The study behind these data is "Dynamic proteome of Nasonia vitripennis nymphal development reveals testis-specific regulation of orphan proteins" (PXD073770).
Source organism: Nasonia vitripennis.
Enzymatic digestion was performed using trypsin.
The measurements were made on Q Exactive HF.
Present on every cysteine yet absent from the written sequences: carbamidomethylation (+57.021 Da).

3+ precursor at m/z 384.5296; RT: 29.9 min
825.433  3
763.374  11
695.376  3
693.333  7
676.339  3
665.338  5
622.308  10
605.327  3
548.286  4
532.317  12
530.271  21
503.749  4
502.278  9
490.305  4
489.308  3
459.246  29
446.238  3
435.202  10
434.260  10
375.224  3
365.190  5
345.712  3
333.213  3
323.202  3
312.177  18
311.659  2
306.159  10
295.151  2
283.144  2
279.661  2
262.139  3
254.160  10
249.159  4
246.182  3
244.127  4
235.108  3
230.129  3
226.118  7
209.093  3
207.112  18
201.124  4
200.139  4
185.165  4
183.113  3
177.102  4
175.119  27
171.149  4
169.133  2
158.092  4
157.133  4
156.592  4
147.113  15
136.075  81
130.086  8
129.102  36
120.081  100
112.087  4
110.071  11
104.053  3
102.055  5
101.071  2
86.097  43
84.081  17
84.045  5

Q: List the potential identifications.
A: RPEFYFHR
Certainty: 0.99

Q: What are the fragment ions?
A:
| m/z | ion |
|---|---|
| 120.081 | Imm-F |
| 136.075 | Imm-Y |
| 459.246 | y_3 |
| 175.119 | y_1 |
| 530.271 | b_4 |
| 312.177 | y_2 |
| 110.071 | Imm-H |
| 622.308 | y_4 |
| 254.160 | b_2 |
| 502.278 | a_4 |
| 693.333 | b_5 |
| 84.045 | Imm-E-18 |
| 665.338 | a_5 |
| 365.190 | b_3-18 |
| 102.055 | Imm-E |
| 156.592 | y_2^2 |
| 112.087 | Imm-R-17 |
| 158.092 | y_1-17 |
| 230.129 | y_3^2 |
| 295.151 | y_2-17 |
| 311.659 | y_4^2 |
Apparently also in the isolation window: FDKSQIEMR, 3+, precursor 385.19. Ions: y_2 306.159, y_3 435.202, y_4 548.286, y_5 676.339, y_6 763.374